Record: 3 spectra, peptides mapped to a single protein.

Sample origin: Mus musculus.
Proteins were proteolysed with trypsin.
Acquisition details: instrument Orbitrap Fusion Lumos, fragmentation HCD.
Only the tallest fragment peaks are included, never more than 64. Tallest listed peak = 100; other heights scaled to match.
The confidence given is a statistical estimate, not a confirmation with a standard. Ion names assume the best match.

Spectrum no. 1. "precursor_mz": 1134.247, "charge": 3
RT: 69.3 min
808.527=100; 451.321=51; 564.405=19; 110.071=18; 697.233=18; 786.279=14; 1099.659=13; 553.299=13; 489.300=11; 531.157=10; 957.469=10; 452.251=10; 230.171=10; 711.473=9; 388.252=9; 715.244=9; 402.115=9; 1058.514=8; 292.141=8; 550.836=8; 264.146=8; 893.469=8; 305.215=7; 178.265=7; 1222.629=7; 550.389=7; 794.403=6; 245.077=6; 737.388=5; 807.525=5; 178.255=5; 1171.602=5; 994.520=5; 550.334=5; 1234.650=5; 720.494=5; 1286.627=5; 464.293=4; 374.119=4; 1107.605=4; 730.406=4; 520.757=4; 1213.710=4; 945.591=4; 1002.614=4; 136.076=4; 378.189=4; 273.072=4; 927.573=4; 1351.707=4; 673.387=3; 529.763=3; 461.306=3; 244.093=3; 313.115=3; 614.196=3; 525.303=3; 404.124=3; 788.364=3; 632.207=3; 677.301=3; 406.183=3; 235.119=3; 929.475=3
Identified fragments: y1 451.321, y2 564.405, y3 711.473, y4 808.527, y5 945.591, y6 1002.614, y7 1099.659, y7 2+ 550.334, y8 1213.710, y19 2+ 1222.629, b1 452.251, b2 553.299, b4 737.388, b5 794.403, b6 957.469, b7 1058.514, b8 1171.602, b9 1286.627, b2-CH4SO 489.300, b4-CH4SO 673.387, b5-CH4SO 730.406, b6-CH4SO 893.469, b7-CH4SO 994.520, b8-CH4SO 1107.605, a2 525.303, a6 929.475, internal HP 235.119, internal DQ 244.093, internal PGH 292.141, internal DQC[Carbamidomethyl] 404.124, internal NPGH 406.183, imm. H 110.071, imm. Y 136.076, whole tag 305.215
Likeliest peptide: [TMTpro]-M[Oxidation]TPSGYTLDQC[Carbamidomethyl]IQTGVDNPGHPFIK[TMTpro]
Confidence: 0.99

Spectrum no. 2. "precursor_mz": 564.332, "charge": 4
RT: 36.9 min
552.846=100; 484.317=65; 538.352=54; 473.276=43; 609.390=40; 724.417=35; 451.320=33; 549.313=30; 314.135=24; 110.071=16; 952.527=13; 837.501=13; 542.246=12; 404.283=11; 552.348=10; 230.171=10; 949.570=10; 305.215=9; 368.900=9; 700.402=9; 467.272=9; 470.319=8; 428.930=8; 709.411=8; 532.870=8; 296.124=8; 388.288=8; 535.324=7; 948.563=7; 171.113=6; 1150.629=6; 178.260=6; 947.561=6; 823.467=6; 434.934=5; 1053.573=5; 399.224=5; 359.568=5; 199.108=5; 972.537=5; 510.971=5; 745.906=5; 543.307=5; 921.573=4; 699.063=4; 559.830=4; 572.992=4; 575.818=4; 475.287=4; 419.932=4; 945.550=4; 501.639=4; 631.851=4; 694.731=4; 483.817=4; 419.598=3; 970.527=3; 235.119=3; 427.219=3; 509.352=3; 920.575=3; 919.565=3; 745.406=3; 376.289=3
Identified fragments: y1 451.320, y2 538.352, y3 609.390, y4 724.417, y5 837.501, y6 952.527, y7 1053.573, y8 1150.629, y8 2+ 575.818, b1 404.283, b2 535.324, b3 2+ 484.317, b4 2+ 552.846, b4 3+ 368.900, b6 3+ 434.934, b7 2+ 709.411, b7 3+ 473.276, b8 3+ 510.971, b9 2+ 823.467, b9 3+ 549.313, b10 3+ 572.992, b7-H2O 2+ 700.402, a1 376.289, precursor-H2O 4+ 559.830, internal PT-CO 171.113, internal PT 199.108, internal HP 235.119, internal PTD-H2O 296.124, internal PTD 314.135, internal PTDL 427.219, internal PTDLD 542.246, imm. H 110.071, whole tag 305.215
Likeliest peptide: [TMTpro]-VMK[TMTpro]HPTDLDASK[TMTpro]
Confidence: 0.99

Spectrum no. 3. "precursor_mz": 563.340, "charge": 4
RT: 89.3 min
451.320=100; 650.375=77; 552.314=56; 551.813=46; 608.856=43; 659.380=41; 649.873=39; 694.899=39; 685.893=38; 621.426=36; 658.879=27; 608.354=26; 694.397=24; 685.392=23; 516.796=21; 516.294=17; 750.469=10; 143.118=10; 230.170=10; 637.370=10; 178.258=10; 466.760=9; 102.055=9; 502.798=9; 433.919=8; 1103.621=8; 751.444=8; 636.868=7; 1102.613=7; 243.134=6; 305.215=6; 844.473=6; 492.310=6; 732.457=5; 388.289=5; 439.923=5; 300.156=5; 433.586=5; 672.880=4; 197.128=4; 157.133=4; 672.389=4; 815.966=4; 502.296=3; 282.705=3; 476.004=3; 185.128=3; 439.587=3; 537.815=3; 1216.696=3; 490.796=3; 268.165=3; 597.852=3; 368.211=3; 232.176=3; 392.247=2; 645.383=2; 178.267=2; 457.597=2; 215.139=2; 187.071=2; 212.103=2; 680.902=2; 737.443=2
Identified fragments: y1 451.320, y2 2+ 282.705, y3 621.426, y4 750.469, b5 2+ 466.760, b6 2+ 516.294, b7 1102.613, b7 2+ 551.813, b8 2+ 608.354, b9 2+ 658.879, b10 2+ 694.397, y4-H2O 732.457, b9-H2O 2+ 649.873, b10-H2O 2+ 685.392, internal AI-CO 157.133, internal AI 185.128, internal EG 187.071, internal IT-H2O 197.128, internal IT 215.139, internal LE 243.134, internal LEG 300.156, imm. E 102.055, whole tag 305.215, b6 2+ M+1 516.796, b7 2+ M+1 552.314, b9 2+ M+1 659.380, b10 2+ M+1 694.899, b7 M+1 1103.621
Likeliest peptide: [TMTpro]-REVENVAITALEGLK[TMTpro]
Confidence: 0.99

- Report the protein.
  Creatine kinase S-type, mitochondrial (Ckmt2, Q6P8J7).

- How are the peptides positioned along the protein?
  MTPSGYTLDQCIQTGVDNPGHPFIK (80-104), VMKHPTDLDASK (138-149), REVENVAITALEGLK (186-200).

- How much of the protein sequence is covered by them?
  52 of 419 amino acid residues (12%).